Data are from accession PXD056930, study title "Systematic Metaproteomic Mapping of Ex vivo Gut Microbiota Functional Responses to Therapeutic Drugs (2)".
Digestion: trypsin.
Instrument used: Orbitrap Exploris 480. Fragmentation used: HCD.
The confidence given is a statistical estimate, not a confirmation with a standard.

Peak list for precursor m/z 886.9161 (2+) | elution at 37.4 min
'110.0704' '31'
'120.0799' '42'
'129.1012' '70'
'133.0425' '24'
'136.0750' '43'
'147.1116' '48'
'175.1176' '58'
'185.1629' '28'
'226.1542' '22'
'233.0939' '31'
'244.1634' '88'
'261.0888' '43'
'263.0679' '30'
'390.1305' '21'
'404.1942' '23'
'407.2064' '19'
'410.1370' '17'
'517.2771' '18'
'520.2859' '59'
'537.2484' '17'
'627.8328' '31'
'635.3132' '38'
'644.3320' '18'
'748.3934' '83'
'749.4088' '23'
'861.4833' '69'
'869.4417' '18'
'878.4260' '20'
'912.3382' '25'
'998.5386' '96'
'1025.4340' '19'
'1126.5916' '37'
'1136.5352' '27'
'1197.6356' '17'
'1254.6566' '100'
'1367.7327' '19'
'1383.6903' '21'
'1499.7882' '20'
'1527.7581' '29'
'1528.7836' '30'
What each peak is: {"Imm-H": 110.07, "y1": 175.12, "a2": 233.09, "b2": 261.09, "b3": 390.13, "y3": 407.21, "y4": 520.29, "y11++": 627.83, "y5": 635.31, "y6": 748.39, "y7": 861.48, "b8": 912.34, "y8": 998.54, "b9": 1025.43, "y9": 1126.59, "y10": 1197.64, "y11": 1254.66, "y12": 1383.69}
Leading candidate: MEEEGAQHIIDLTMR 99%
Mods: none
Monoisotopic mass: 1771.8233 Da
Mass error: -3.2 ppm
Explained intensity: 54%
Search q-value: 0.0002
Residues the ladder does not order: M1-E2, T13-M14